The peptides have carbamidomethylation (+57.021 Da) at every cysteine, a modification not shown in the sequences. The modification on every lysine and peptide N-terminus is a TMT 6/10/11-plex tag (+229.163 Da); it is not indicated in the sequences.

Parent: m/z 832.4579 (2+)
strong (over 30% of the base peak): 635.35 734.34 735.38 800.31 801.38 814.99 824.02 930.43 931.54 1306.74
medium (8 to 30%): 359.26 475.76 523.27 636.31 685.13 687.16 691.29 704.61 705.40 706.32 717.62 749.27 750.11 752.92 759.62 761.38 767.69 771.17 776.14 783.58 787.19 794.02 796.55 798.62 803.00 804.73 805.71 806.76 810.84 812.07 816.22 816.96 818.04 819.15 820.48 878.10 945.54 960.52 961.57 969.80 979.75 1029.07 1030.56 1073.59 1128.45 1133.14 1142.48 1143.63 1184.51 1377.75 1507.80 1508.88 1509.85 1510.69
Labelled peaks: 704.61 [y_6+], 930.43 [y_8+ +PE], 359.26 [b_1+ +E], 635.35 [b_3+ +YL], 734.34 [b_4+ +V], 960.52 [b_6+ +PE], 1073.59 [b_7+ +L], 1142.48 [y_10+ or b_8-H2O+], 636.31 [b_3+ M+1], 735.38 [b_4+ M+1]
Peptide candidates:
1) EYLVPELSSEIR, probability 98%
Modified residues: only the fixed ones | Molecular formula: C72[13C]4H123N16[15N]O24 | Monoisotopic mass: 1662.9031 Da | Precursor error: -1.1 ppm | Share of listed intensity explained: 29% | Protein: Glutamyl-tRNA(Gln) amidotransferase subunit A, mitochondrial (Qrsl1, Q5FWT5) | Position in protein: 280-291 | Taxon: Rattus norvegicus | Measured neutral mass: 1662.901 Da

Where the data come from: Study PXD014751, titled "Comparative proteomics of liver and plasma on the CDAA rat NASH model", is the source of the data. Biological source: Rattus norvegicus. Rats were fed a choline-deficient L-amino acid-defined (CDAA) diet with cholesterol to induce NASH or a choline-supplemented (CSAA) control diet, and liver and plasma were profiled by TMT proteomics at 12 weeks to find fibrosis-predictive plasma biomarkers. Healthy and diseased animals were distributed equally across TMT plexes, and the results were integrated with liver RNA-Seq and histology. The sample: strain: Han Wistar (RjHan:WI); time: 12 weeks on diet; diet: CDAA and CSAA animals mixed in one TMT plex. The protease used was trypsin. Data were collected with CID fragmentation on Orbitrap Fusion Lumos. Fragment m/z values are accurate only to about 0.5.